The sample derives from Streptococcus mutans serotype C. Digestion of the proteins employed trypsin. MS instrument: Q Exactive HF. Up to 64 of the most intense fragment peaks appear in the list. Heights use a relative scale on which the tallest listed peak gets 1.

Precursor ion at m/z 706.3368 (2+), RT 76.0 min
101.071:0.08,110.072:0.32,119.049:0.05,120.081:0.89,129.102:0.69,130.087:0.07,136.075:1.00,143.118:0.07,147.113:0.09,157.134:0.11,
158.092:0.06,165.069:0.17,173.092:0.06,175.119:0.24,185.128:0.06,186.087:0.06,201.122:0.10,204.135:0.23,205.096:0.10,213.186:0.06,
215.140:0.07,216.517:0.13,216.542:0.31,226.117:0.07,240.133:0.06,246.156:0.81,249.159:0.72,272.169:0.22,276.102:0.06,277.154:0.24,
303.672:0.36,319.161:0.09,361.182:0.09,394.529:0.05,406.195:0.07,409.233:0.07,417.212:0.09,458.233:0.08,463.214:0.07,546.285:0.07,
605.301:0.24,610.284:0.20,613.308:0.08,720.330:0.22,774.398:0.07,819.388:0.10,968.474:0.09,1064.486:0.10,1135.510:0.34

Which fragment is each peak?
175.119: y1
246.156: y2
361.182: y3
458.233: y4
605.301: y5
720.330: y6
819.388: y7
1064.486: y9
1135.510: y10
277.154: b2
158.092: y1-NH3
249.159: a2
157.134: int. IA-CO
185.128: int. IA
186.087: int. AN
120.081: immonium F
136.075: immonium Y

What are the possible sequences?
YIANMVDFPN(deam)AR
Estimated confidence: 99%

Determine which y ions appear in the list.
y1, y2, y3, y4, y5, y6, y7, y9 and y10.

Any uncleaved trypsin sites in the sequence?
Missed sites: 0.

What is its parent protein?
Trk system potassium uptake protein TrkA (trkA, A0AAX1K2F9), residues 129 to 140.